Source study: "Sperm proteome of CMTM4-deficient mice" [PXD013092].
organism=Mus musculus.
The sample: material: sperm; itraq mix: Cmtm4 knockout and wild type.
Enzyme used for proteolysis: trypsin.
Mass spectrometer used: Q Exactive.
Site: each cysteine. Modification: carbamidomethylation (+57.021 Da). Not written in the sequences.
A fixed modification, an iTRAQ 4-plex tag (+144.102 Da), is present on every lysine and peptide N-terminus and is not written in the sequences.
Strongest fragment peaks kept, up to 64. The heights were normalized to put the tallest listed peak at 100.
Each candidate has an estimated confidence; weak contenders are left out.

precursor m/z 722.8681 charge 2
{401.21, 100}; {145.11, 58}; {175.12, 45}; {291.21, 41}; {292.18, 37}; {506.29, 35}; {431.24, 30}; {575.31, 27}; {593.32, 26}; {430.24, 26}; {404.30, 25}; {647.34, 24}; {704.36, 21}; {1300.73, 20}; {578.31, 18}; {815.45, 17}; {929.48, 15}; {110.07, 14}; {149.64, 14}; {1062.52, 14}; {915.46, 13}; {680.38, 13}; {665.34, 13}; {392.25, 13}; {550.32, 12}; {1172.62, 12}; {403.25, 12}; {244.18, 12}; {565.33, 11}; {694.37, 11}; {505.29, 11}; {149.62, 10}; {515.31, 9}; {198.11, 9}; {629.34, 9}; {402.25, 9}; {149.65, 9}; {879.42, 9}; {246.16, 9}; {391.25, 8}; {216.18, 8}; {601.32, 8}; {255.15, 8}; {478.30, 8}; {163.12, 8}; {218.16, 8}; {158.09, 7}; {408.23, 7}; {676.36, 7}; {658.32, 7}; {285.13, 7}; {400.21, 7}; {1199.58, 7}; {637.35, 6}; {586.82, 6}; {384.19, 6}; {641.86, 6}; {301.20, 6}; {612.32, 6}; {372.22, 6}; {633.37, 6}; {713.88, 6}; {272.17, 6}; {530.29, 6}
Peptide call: THFAASVADPER (near certain, 99%)
Modified residues: only the fixed ones
Calculated monoisotopic mass: 1443.7228 Da
Intensity explained: 31%
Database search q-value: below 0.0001
Neutral mass: 1443.722 Da
Residues whose order the peaks leave open: A5-A8, P10-E11
What each peak is: 175.12 y1; 401.21 y3; 915.46 y9; 1062.52 y10; 1199.58 y11; 246.16 b1; 530.29 b3; 601.32 b4; 929.48 b8; 158.09 y1-NH3; 384.19 y3-NH3; 218.16 a1; 110.07 Imm-H; 145.11 cleaved tag